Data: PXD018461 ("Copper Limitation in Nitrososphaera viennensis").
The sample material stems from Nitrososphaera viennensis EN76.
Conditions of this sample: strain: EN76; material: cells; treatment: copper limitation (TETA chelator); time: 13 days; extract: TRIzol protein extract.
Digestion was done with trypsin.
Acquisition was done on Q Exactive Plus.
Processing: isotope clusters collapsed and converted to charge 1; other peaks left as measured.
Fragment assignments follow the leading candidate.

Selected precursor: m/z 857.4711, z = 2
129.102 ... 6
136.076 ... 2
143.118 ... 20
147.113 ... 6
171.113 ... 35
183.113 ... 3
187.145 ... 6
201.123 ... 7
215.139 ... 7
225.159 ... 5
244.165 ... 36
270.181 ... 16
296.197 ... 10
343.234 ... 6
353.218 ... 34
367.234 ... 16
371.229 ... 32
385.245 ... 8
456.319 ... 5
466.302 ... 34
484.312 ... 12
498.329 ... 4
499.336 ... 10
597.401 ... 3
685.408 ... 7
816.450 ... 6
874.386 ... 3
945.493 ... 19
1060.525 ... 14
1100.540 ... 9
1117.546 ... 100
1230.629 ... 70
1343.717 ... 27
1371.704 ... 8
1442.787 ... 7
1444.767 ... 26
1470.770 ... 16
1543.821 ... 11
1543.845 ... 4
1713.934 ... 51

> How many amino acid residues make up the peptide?
The peptide has 15 residues.

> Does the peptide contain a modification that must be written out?
No.

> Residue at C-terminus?
Lysine, written K.

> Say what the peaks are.
129.102 = y1-H2O, 143.118 = a2, 147.113 = y1, 171.113 = b2, 183.113 = internal-VT-H2O, 187.145 = internal-TL-CO, 201.123 = internal-VT, 215.139 = internal-TL, 244.165 = y2, 270.181 = b3, 343.234 = y3, 353.218 = b4-H2O, 371.229 = b4, 385.245 = internal-TLIG, 456.319 = a5, 466.302 = b5-H2O, 484.312 = b5, 499.336 = y4, 597.401 = b6, 685.408 = y5, 816.450 = y6, 945.493 = y7, 1060.525 = y8, 1117.546 = y9, 1230.629 = y10, 1343.717 = y11, 1371.704 = b12, 1442.787 = a13, 1444.767 = y12, 1470.770 = b13, 1543.821 = y13, 1713.934 = precursor

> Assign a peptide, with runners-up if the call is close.
AVVTLIGDEMWRVPK
ID confidence: 0.99